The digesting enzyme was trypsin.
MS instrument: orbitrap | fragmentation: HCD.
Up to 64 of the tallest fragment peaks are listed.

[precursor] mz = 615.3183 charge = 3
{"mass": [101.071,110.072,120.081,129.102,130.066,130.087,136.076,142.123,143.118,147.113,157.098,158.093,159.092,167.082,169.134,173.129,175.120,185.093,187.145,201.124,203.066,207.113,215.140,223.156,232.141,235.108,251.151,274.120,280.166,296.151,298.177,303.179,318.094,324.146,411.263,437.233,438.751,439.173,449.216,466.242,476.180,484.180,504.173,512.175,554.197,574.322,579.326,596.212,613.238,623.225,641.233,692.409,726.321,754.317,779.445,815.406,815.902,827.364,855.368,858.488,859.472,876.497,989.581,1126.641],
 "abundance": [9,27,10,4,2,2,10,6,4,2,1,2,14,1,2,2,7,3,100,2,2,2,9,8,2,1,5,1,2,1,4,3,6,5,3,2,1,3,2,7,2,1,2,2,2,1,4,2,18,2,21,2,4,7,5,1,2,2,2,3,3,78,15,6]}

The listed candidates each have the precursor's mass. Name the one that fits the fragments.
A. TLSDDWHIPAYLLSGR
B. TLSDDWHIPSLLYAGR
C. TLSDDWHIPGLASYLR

Answer: B, TLSDDWHIPSLLYAGR. Count the b and y ions that match: 10 for A, 14 for B and 9 for C.

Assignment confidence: confident
Ion assignments: 110.072 [imm H] | 136.076 [imm Y] | 157.098 [int(PS-28)] | 158.093 [y1-17] | 159.092 [imm W] | 167.082 [int(PS-18)] | 173.129 [int(LS-28)] | 175.120 [y1] | 185.093 [int(PS)] | 187.145 [a2] | 201.124 [int(LS)] | 203.066 [int(SD)] | 207.113 [int(YA-28)] | 215.140 [b2] | 223.156 [int(HI-28)] | 232.141 [y2] | 235.108 [int(YA)] | 251.151 [int(HI)] | 280.166 [int(IPS-18)] | 296.151 [int(WH-28)] | 298.177 [int(IPS)] | 303.179 [y3] | 318.094 [int(SDD)] | 324.146 [int(WH)] | 411.263 [int(IPSL)] | 437.233 [int(WHI)] | 438.751 [y8^2+] | 439.173 [int(DWH)] | 449.216 [y4-17] | 466.242 [y4] | 504.173 [int(SDDW)] | 574.322 [int(PSLLY)] | 579.326 [y5] | 692.409 [y6] | 779.445 [y7] | 815.406 [y14^2+] | 815.902 [y14^2+ iso1] | 855.368 [b7] | 858.488 [y8-18] | 859.472 [y8-17] | 876.497 [y8] | 989.581 [y9] | 1126.641 [y10]